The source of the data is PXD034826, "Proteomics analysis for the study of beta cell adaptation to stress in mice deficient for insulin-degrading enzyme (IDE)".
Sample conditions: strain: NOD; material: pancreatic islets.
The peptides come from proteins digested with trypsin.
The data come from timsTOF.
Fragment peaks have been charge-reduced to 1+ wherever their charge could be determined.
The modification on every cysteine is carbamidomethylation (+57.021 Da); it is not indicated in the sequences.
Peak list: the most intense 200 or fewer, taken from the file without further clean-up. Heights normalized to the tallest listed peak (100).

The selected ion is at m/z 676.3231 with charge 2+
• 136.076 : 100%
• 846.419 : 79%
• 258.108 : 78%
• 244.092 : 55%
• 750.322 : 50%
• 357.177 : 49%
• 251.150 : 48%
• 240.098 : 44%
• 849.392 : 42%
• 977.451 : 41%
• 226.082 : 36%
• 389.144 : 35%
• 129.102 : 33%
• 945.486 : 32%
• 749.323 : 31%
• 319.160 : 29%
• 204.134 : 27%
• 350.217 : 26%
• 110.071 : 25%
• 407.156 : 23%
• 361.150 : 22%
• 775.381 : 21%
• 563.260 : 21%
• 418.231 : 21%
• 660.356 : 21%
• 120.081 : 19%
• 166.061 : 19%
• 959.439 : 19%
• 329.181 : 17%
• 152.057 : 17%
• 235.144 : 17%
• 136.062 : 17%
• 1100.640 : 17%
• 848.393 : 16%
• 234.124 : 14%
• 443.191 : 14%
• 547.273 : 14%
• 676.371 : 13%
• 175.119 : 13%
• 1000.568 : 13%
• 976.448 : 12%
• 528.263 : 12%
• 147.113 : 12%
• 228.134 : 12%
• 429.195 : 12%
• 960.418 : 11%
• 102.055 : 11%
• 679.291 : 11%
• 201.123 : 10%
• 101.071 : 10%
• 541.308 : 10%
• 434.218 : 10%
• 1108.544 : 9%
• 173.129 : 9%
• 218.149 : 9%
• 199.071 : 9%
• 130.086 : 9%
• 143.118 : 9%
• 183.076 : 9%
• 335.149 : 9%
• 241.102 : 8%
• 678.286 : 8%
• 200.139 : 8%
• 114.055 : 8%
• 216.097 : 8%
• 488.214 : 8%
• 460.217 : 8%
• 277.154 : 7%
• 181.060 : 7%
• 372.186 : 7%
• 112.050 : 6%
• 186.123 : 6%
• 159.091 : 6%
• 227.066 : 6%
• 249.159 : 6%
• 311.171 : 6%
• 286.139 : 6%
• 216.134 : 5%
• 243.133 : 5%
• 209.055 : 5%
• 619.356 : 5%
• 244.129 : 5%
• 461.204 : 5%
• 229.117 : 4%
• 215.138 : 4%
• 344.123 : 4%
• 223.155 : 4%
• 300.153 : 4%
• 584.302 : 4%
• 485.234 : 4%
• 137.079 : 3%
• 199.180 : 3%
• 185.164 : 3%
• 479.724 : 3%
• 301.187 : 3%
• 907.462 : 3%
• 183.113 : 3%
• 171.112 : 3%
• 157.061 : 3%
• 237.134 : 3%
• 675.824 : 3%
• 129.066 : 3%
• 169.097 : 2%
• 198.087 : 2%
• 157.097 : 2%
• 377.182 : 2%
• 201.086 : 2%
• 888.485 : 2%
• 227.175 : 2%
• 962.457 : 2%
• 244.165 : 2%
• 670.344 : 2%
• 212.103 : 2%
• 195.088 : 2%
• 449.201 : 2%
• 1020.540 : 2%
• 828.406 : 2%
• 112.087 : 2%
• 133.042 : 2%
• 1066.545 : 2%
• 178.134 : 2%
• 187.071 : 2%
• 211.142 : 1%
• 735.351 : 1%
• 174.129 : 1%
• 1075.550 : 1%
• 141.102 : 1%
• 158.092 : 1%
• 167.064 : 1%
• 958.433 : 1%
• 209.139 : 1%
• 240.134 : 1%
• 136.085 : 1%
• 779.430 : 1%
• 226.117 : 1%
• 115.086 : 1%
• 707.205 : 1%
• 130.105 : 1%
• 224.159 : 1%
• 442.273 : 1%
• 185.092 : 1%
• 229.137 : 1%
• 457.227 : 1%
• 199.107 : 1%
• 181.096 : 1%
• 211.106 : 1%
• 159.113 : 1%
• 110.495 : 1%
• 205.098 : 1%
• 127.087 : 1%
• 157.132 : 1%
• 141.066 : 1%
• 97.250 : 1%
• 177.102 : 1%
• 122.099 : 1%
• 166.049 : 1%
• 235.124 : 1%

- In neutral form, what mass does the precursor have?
  From (m/z − 1.00728) × 2 we get 1350.632 Da.

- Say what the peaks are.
  - 147.11: y1+ +K
- 204.13: y2+ +G
- 319.16: y3+ +D
- 418.23: y4+ +V
- 547.27: y5+ +E
- 660.36: y6+ +I
- 775.38: y7+ +D
- 846.42: y8+ +A
- 945.49: y9+ +V
- 1108.54: y10+ +Y
- 244.09: b2+ +EN
- 407.16: b3+ +Y
- 129.10: y1-H2O+
- 130.09: y1-NH3+
- 186.12: y2-H2O+
- 828.41: y8-H2O+
- 226.08: b2-H2O+
- 227.07: b2-NH3+
- 389.14: b3-H2O+
- 488.21: b4-H2O+
- 102.06: a1+
- 216.10: a2+
- 286.14: int(VAD)
- 300.15: int(ADI)
- 377.18: int(NYV)
- 429.20: int(ADIE)
- 449.20: int(YVAD)
- 457.23: int(DIEV)
- 136.08: Y immonium
- 130.11: y1-H2O+ isotope
- 137.08: Y immonium isotope

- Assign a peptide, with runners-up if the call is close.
  ENYVADIEVDGK [very high]

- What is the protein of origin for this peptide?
  Transforming protein RhoA (Rhoa, Q9QUI0), residues 40 to 51 (shared; other genes: 2).

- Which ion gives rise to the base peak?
  m/z 136.076 is assigned as Y immonium, that is, the immonium ion of tyrosine.

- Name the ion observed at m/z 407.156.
  m/z 407.156, ion b3+, the first 3 residues (ENY), charge 1+.

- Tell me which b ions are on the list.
  b2 and b3.